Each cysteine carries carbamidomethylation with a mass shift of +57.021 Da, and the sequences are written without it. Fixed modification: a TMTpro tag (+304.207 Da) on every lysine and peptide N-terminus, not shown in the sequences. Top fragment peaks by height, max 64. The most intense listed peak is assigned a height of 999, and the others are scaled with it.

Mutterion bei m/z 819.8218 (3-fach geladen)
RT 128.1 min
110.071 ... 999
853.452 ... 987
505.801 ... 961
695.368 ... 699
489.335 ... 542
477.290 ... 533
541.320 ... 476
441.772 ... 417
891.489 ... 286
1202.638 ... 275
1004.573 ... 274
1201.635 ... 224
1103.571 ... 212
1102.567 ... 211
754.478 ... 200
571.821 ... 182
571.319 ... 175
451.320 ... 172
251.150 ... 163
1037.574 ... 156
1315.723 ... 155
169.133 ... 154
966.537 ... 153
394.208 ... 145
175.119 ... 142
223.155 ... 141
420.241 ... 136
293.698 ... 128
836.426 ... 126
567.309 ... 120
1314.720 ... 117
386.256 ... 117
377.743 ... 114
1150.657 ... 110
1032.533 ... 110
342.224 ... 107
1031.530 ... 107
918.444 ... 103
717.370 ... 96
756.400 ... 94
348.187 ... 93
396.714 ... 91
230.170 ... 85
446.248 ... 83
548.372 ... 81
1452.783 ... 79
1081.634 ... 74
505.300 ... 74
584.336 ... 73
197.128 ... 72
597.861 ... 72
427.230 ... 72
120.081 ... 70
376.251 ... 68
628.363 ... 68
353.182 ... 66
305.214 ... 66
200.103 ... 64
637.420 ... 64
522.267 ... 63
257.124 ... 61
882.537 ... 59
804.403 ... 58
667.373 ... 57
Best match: ALPPAQAGALLLALPPASPSAAR - 99%
PTMs: only the fixed ones | Error: -0.2 ppm | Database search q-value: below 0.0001 | Species: Homo sapiens | Neutral mass: 2456.444 Da
Marked peaks: {"175.119": "y1", "200.103": "internal-AGA", "257.124": "internal-QAG", "305.214": "intact tag", "353.182": "internal-PPAS", "376.251": "b1", "394.208": "internal-PPAQ", "427.230": "y9²⁺", "489.335": "b2", "522.267": "internal-PPAQAG", "754.478": "b5", "756.400": "y8", "836.426": "y9-NH3", "853.452": "y9", "882.537": "b6", "966.537": "y10", "1037.574": "y11", "1081.634": "b9", "1150.657": "y12"}
Probably mixed in: DFQPVLHLVALNSPLSGGMR/3 at m/z 819.12, with b2 567.309, b3 695.368, y7 717.370, y8 804.403, b5 891.489, y9 918.444, b6 1004.573, y10 1031.530, y11 1102.567, y12 1201.635, y13 1314.720

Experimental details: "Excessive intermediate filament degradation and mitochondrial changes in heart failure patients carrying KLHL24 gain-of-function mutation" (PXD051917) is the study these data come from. In terms of species, the sample is from Homo sapiens. Cardiomyocytes were lysed in SDS, reduced, alkylated, digested with trypsin, labelled with TMTpro, pooled and split into 20 high-pH fractions. FFPE heart tissue was digested label-free. Both were run on nanoLC C18 with Orbitrap Exploris 480 DDA. Protein digestion was performed with trypsin. Measured on Orbitrap Exploris 480 (HCD).